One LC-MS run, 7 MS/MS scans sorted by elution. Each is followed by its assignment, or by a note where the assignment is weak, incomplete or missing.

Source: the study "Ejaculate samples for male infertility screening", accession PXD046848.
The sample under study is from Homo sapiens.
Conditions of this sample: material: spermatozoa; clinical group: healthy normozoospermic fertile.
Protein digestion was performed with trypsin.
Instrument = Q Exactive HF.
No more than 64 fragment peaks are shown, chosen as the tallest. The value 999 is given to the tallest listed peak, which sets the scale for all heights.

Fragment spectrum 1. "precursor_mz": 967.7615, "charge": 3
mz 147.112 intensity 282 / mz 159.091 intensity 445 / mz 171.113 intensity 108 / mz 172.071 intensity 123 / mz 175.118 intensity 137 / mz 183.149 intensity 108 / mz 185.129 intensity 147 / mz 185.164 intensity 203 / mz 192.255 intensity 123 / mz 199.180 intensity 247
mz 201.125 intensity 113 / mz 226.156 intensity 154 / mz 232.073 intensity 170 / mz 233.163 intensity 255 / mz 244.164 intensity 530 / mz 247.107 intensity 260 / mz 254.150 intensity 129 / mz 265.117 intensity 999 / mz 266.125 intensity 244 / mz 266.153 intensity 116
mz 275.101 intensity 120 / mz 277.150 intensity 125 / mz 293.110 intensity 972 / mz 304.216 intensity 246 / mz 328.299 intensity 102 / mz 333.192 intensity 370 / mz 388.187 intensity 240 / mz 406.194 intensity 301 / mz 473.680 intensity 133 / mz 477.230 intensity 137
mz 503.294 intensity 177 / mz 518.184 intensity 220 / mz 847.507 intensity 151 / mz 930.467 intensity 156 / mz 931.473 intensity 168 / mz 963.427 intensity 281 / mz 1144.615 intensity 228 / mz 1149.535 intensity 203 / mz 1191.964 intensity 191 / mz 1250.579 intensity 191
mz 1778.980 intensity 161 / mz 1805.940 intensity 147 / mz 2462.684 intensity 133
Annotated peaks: 147.11 = y1 | 333.19 = y2 | 503.29 = y4 | 1149.54 = y9 | 1250.58 = y10 | 293.11 = b2 | 406.19 = b3 | 275.10 = b2-H2O | 388.19 = b3-H2O | 265.12 = a2 | 171.11 = int GL | 172.07 = int NG | 185.13 = int IA | 232.07 = int AC(cam) | 159.09 = immonium W
Top candidate: EYLIAC(cam)IEDHNYETGEC(cam)WNGLWK as its M+1 isotope 80%; alternatively EYLIAC(cam)IEDHN(deam)YETGEC(cam)WNGLWK 5%; alternatively anything else 15%
The 1 Da shift has two readings: isotope or deamidation.
Organism: Homo sapiens
Precursor neutral mass: 2900.263 Da (M+1 peak)

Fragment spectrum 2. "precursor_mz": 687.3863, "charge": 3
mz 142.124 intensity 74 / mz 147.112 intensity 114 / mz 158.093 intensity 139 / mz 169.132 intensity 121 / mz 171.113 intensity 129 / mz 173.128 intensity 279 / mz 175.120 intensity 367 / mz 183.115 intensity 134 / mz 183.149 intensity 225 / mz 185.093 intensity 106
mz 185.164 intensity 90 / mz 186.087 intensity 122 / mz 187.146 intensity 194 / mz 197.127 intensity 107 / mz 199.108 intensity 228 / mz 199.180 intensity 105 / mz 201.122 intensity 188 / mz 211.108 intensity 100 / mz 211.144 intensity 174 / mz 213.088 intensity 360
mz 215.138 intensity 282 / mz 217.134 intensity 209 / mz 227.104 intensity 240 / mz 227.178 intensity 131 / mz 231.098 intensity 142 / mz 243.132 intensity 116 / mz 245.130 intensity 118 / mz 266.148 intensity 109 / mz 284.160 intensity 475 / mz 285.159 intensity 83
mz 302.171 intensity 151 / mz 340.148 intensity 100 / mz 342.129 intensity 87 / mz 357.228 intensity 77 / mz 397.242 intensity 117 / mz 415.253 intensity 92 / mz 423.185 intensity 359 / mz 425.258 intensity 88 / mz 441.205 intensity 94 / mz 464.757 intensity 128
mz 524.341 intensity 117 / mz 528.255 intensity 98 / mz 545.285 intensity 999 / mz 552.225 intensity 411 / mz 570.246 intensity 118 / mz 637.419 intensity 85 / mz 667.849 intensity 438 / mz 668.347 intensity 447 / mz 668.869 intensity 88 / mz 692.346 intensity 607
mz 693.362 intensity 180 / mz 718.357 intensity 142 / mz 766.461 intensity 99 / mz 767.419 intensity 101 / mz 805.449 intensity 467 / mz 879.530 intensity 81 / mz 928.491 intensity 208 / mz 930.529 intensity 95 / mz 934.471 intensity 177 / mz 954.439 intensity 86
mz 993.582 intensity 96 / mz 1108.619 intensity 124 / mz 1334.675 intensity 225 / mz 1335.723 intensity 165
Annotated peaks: 175.12 = y1 | 425.26 = y3 | 637.42 = y5 | 766.46 = y6 | 879.53 = y7 | 993.58 = y8 | 1108.62 = y9 | 667.85 = y11^2+ | 215.14 = b2 | 302.17 = b3 | 415.25 = b4 | 158.09 = y1-NH3 | 197.13 = b2-H2O | 284.16 = b3-H2O | 397.24 = b4-H2O | 187.15 = a2 | 342.13 = int PED | 668.35 = y11^2+ 13C
Top candidate: ITSLLPTPEDNLEIVLHR 99%
Bonds covered: 11 of 17
Organism: Homo sapiens
Precursor neutral mass: 2059.137 Da
Termini: one end was not made by the enzyme

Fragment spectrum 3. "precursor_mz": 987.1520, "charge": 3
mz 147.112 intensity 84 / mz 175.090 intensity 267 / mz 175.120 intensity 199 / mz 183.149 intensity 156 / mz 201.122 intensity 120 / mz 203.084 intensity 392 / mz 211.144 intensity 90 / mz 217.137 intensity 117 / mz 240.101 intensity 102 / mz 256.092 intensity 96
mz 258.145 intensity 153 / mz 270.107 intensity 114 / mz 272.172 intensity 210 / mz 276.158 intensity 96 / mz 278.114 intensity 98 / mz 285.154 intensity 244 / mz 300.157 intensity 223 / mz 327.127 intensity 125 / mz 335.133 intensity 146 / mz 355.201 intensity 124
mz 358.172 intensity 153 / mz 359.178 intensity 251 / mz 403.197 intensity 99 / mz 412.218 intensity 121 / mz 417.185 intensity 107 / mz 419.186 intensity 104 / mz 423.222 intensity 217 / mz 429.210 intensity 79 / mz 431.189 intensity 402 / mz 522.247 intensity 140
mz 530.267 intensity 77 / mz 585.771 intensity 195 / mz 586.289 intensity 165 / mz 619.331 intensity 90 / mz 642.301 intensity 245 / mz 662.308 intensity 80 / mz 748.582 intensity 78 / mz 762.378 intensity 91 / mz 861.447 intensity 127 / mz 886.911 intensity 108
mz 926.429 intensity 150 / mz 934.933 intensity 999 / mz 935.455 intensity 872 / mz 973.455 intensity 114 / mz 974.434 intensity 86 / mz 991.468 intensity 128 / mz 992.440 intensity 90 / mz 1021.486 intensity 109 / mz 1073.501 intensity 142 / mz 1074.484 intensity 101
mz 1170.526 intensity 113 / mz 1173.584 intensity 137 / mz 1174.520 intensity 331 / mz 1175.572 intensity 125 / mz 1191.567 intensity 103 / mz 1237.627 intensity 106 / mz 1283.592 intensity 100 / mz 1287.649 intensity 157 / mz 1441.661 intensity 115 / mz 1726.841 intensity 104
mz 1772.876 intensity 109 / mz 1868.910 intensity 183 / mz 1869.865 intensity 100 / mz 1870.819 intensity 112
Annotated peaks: none
Top candidate: none found
Precursor neutral mass: 2958.434 Da

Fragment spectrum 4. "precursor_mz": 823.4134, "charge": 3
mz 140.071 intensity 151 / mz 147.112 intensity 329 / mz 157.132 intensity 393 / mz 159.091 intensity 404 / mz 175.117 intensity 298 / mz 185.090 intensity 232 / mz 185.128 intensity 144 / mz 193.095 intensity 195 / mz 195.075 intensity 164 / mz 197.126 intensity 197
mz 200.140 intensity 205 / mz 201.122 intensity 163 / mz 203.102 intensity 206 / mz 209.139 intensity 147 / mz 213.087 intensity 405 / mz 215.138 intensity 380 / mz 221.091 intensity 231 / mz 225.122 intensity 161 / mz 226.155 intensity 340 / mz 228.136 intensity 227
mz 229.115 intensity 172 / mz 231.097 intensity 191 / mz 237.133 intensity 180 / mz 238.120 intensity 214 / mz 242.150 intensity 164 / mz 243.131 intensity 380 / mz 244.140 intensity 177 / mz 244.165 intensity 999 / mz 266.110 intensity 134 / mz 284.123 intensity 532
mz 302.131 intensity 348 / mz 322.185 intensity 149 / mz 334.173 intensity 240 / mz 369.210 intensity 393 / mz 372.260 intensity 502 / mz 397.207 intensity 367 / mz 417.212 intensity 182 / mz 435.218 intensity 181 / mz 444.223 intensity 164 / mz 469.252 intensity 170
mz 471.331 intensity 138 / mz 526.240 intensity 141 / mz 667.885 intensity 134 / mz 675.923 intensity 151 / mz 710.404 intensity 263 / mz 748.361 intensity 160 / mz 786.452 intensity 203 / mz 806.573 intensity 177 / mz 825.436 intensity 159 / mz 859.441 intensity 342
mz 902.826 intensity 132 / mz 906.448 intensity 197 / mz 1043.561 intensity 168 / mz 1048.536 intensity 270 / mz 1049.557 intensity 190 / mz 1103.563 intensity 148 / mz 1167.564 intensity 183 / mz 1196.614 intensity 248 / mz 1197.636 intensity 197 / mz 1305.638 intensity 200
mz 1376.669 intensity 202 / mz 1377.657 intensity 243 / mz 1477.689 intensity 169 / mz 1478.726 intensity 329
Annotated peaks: 147.11 = y1 | 244.17 = y2 | 372.26 = y3 | 471.33 = y4 | 786.45 = y6 | 1048.54 = y8 | 1377.66 = y11 | 1478.73 = y12 | 906.45 = y15^2+ | 231.10 = b2 | 302.13 = b3 | 226.16 = y2-H2O | 213.09 = b2-H2O | 284.12 = b3-H2O | 397.21 = b4-H2O | 203.10 = a2 | 334.17 = int LGY | 159.09 = immonium W
Top candidate: ETAIELGYLTAEQ(deam)FDEWVKPK 65%; alternatively ETAIELGYLTAEQFDEWVKPK as its M+1 isotope 5%; alternatively anything else 30%
The 1 Da shift has two readings: isotope or deamidation.
Precursor neutral mass: 2467.218 Da

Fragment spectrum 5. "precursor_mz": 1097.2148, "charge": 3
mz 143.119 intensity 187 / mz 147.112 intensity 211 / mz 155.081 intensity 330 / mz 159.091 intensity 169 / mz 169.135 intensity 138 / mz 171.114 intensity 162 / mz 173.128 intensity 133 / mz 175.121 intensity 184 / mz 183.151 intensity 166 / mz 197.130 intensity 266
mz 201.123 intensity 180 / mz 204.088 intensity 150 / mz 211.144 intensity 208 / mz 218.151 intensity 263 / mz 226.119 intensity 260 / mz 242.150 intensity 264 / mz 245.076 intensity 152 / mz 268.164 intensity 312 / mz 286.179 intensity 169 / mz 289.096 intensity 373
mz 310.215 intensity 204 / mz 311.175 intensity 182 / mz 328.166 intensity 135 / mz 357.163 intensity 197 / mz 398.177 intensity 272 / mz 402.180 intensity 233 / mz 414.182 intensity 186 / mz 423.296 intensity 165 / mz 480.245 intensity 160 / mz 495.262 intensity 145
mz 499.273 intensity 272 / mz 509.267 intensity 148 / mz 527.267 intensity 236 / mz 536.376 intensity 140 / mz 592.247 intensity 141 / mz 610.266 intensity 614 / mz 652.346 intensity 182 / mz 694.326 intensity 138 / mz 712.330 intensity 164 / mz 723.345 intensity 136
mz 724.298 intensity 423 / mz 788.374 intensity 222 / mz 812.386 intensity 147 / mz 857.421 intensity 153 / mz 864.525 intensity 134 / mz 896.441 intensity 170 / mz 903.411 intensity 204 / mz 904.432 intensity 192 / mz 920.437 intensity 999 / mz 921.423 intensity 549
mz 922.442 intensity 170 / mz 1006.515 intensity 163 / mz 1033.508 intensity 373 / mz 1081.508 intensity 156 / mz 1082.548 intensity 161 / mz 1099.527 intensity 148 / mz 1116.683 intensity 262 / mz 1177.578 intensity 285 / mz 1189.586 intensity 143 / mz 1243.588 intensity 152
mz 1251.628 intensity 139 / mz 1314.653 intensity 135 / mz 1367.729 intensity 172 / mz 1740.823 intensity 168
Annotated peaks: 398.18 = y3 | 610.27 = y5 | 724.30 = y6 | 920.44 = y8 | 1033.51 = y9 | 1189.59 = y11 | 197.13 = b2 | 310.22 = b3 | 423.30 = b4 | 536.38 = b5 | 592.25 = y5-H2O | 903.41 = y8-NH3 | 864.53 = b9-H2O | 169.14 = a2 | 402.18 = int IC(cam)Q
Top candidate: VPIIITSASVDSAIC(cam)QLSEDGVLPVNPDHQN as its M+1 isotope 60%; alternatively VPIIITSASVDSAIC(cam)Q(deam)LSEDGVLPVNPDHQN 30%
The 1 Da shift has two readings: isotope or deamidation.
Organism: Homo sapiens
Precursor neutral mass: 3288.623 Da (M+1 peak)

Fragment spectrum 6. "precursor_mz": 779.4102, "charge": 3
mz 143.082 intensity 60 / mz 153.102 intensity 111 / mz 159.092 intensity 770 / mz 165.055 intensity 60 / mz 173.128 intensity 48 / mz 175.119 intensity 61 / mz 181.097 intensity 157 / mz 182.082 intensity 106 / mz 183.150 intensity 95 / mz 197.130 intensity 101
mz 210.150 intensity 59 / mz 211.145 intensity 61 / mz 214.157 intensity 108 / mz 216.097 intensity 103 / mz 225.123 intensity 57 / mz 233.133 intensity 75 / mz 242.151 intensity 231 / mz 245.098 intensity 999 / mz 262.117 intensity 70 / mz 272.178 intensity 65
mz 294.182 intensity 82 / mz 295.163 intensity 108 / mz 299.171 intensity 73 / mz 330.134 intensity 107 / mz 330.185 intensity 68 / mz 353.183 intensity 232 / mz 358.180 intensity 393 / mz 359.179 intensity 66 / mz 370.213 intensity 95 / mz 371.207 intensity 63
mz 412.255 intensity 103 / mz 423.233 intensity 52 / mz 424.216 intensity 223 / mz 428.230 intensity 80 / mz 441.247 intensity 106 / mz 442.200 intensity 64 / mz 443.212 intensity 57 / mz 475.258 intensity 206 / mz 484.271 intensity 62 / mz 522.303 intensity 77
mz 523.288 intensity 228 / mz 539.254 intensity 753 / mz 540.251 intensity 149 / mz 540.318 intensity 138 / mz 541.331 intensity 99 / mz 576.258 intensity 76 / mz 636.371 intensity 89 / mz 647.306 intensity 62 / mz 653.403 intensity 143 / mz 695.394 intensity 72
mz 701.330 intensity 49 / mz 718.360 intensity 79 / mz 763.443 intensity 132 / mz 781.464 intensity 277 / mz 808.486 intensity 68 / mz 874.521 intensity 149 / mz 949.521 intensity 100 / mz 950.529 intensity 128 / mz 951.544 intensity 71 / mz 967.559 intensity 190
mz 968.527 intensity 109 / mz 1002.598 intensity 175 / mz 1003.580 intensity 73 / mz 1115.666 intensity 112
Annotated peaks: 182.08 = y1 | 295.16 = y2 | 442.20 = y3 | 539.25 = y4 | 242.15 = b2 | 370.21 = b3 | 441.25 = b4 | 540.32 = b5 | 653.40 = b6 | 781.46 = b7 | 967.56 = b8 | 475.26 = y4-CH4SO | 225.12 = b2-NH3 | 353.18 = b3-NH3 | 423.23 = b4-H2O | 424.22 = b4-NH3 | 522.30 = b5-H2O | 523.29 = b5-NH3 | 636.37 = b6-NH3 | 763.44 = b7-H2O | 949.52 = b8-H2O | 950.53 = b8-NH3 | 214.16 = a2 | 143.08 = int AA | 197.13 = int VP | 216.10 = int SQ | 245.10 = int PM(ox) | 299.17 = int QAV | 358.18 = int PM(ox)L | 371.21 = int WIA | 412.26 = int LQAV | 428.23 = int LQW | 159.09 = immonium W
Top candidate: QLQAVLQWIAASQFNVPM(ox)LY 99%
Bonds covered: 11 of 19
Organism: Homo sapiens
Precursor neutral mass: 2335.209 Da
Termini: one end was not made by the enzyme

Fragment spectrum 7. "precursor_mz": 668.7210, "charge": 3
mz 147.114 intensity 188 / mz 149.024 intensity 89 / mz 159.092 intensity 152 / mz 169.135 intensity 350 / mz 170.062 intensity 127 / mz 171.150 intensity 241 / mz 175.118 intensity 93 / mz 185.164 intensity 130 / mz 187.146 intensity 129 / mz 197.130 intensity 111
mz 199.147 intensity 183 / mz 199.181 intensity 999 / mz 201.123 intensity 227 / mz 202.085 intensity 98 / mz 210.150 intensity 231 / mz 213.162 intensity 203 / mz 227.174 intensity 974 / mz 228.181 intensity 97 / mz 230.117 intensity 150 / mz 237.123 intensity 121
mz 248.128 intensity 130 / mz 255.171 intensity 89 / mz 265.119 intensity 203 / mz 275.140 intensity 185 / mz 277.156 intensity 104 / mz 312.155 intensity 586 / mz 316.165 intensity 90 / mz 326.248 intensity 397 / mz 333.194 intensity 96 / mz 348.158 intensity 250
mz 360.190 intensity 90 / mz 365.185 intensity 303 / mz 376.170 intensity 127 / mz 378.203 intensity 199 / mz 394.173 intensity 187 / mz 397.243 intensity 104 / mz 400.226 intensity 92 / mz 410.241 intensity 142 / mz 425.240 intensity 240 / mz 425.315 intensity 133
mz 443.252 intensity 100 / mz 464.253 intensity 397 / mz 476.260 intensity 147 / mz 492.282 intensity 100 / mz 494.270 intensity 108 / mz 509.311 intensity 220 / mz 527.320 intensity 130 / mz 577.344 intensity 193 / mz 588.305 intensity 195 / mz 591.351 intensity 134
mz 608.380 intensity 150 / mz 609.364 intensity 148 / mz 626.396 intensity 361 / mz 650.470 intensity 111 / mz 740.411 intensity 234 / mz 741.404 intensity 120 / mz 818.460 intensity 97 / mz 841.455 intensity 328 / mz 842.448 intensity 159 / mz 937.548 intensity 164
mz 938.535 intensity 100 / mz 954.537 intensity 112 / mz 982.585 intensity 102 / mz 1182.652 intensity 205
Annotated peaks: 147.11 = y1 | 365.19 = y2 | 464.25 = y3 | 577.34 = y4 | 740.41 = y5 | 841.46 = y6 | 954.54 = y7 | 1182.65 = y9 | 227.17 = b2 | 326.25 = b3 | 425.32 = b4 | 626.40 = b6 | 937.55 = b9 | 348.16 = y2-NH3 | 608.38 = b6-H2O | 609.36 = b6-NH3 | 199.18 = a2 | 169.14 = int PV-CO | 171.15 = int VV-CO | 197.13 = int PV | 199.15 = int VV | 202.09 = int SN | 213.16 = int LV | 265.12 = int TY | 277.16 = int YI | 400.23 = int VVSN | 443.25 = int DILT | 159.09 = immonium W
Top candidate: ILVVSNPVDILTYIVW(diox)K 90%
Bonds covered: 13 of 16
Organism: Homo sapiens
Precursor neutral mass: 2003.141 Da